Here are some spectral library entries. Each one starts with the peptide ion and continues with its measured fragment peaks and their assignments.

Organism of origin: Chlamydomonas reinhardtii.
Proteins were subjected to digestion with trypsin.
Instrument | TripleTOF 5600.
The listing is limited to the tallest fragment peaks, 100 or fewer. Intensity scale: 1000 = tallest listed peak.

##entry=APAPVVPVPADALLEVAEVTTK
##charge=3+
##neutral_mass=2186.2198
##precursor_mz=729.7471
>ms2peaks
129.095 (333)
136.055 (200)
147.113 (200) <y1>
169.093 (200)
187.072 (200)
197.114 (200)
197.124 (200)
201.080 (200)
201.119 (533)
213.119 (200)
215.132 (200)
227.104 (200)
227.166 (200)
230.139 (200)
243.128 (333)
243.150 (200)
244.146 (200)
248.152 (200)
248.154 (200)
266.157 (200)
268.188 (200)
284.110 (333)
284.117 (1000)
284.127 (533)
284.137 (200)
285.126 (200)
296.188 (333)
300.151 (333)
300.162 (333)
328.137 (200)
338.192 (333)
349.205 (533) <y3>
355.156 (333)
355.176 (200)
365.213 (333) <y7-H2O 2+>
365.225 (200)
367.240 (200)
393.219 (200)
393.242 (200)
411.248 (200)
416.255 (200)
429.198 (200)
436.244 (533)
436.260 (533) <b5>
436.283 (200)
448.283 (533) <y4>
465.300 (200)
469.250 (200)
470.787 (200)
490.273 (200)
492.320 (200)
535.312 (533)
535.320 (800) <b6>
535.336 (200)
535.346 (200)
535.352 (200)
577.317 (533) <y5>
581.341 (333)
599.842 (333)
600.365 (333)
648.344 (533)
648.351 (333)
648.359 (533) <y6>
648.369 (667)
649.369 (667)
731.447 (667) <b8>
731.463 (533)
731.471 (533)
732.429 (667)
732.456 (667)
732.475 (667)
747.421 (333) <y7>
747.437 (533)
784.422 (533)
784.441 (333)
785.447 (333)
859.464 (333)
876.442 (333)
876.451 (333)
876.467 (533) <y8>
876.482 (667)
876.497 (1000) <y17 2+>
877.458 (533)
989.556 (333) <y9>
989.571 (333)
989.581 (800)
989.590 (533)
990.554 (333)
990.567 (667)
1014.588 (333)
1015.581 (533)
1085.579 (533)
1085.611 (533) <b12>
1085.633 (333)
1086.623 (667) <b12 iso1>
1086.652 (333)
1199.684 (533)
1199.704 (533)
1199.733 (533)
1199.762 (333)
Certainty: near certain, 99%